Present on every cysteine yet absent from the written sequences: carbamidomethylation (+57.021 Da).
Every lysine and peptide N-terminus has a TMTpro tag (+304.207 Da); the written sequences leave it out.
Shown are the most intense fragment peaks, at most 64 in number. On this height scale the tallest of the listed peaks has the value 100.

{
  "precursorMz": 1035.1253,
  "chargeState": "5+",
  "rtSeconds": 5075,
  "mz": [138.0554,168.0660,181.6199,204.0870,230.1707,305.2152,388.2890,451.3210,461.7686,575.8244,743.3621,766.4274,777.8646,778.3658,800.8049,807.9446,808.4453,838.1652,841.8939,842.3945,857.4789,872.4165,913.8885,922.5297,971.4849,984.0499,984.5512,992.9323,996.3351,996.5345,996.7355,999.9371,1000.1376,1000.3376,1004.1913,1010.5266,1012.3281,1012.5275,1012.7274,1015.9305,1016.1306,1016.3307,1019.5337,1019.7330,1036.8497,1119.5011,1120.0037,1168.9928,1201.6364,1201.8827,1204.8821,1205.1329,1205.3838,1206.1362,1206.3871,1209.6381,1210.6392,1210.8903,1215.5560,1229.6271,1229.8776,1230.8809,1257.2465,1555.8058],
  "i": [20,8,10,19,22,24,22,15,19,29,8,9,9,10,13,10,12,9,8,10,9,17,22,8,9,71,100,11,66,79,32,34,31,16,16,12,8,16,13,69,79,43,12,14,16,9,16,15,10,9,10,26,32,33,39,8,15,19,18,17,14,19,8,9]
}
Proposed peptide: GSYMEVEDNRS(ph)QVET(ph)EDLILKPGVVHVIDIDRGEEK, probability 90%
Modified residues: phosphorylation on S11 and phosphorylation on T15
Chemical formula: C199[13C]21H361N51[15N]6O78P2S
Calculated monoisotopic mass: 5170.5757 Da
Bond coverage: 11 of 35
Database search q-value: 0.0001
Source protein: Aquaporin-4 (Aqp4, P55088)
Location: 275-310
Observed mass: 5170.590 Da
Identified fragments:
305.22: whole tag
451.32: y1
461.77: y5^2
575.82: y7^2
766.43: y4
777.86: b11-H3PO4^2
778.37: b11-H3PO4^2 iso1
807.94: y11^2
808.45: y11^2 iso1
838.17: y17^3
841.89: b12-H3PO4^2
842.39: b12-H3PO4^2 iso1
857.48: y12^2
872.42: b5
922.53: y5
971.48: b6
984.05: y15^2
984.55: y15^2 iso1
1215.56: b8

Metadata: The biological material was derived from Mus musculus. Experimental condition: strain: C57BL/6J; material: substantia nigra; extract: phosphopeptide enrichment (Fe-NTA); method: TMTpro multiplex, Orbitrap LC-MS/MS; mixed conditions: alpha-synuclein monomer or preformed fibril injection, normoxia (21% oxygen) or hypoxia (11% oxygen). The proteins had been digested by trypsin. Dissociation method: HCD.